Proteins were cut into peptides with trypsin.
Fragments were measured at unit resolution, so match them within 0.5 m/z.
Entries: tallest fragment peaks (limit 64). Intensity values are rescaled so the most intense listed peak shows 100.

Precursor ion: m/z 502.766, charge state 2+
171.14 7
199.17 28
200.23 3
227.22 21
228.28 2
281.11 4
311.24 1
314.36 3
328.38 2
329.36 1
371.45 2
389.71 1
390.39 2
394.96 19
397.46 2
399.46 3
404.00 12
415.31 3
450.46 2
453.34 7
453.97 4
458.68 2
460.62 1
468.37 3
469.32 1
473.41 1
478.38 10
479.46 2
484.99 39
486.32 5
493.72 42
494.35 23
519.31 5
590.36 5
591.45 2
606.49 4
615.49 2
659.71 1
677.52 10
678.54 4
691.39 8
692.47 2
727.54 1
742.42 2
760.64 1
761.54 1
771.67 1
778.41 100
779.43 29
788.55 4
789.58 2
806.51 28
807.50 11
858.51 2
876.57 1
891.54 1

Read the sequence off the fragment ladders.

Taking the precursor at m/z 502.766 with its charge of 2+, we get a neutral mass of 1003.517 Da.

The y series is read from the C-terminus and starts from water plus a proton (19.018):
y ion 519.31: +500.29 = unidentified residues
y ion 590.36: +71.05 = A
y ion 691.39: +101.03 = T
y ion 778.41: +87.02 = S
Interval from the last y ion to the full peptide (MH+): 226.11 = a gap (could be E + P, or L/I + L/I, in either order)

b ions: N-terminus first, starting mass one proton (1.007):
b2 227.22: +226.21 = a gap (could be E + P, or L/I + L/I, in either order)
b3 314.36: +87.14 = S
b4 415.31: +100.95 = T
b5 486.32: +71.01 = A
b ion 858.51: +372.19 = possibly W + W
Subtracting water and the last b ion from MH+: 128.00 = K/Q

Putting the steps together: [226.21 Da]STA[372.19 Da](K/Q). This is not a full sequence.

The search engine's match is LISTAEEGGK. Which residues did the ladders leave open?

- LI: calculated 226.168, observed 226.21
- EEGG: calculated 372.128, observed 372.19
Whole peptide: calculated 1003.519 Da, measured 1003.517.

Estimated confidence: 99%
Interpreted peaks: y(8) at 778.41, p-H2O^2 at 493.72, y(8) iso1 at 779.43, a(2) at 199.17, b(2) at 227.22, y(7) at 691.39, b(5) at 486.32, y(5) at 519.31, y(6) at 590.36, b(5)-H2O at 468.37, b(3) at 314.36, b(4) at 415.31, y(7) iso1 at 692.47, b(9) at 858.51, b(5)-H2O iso1 at 469.32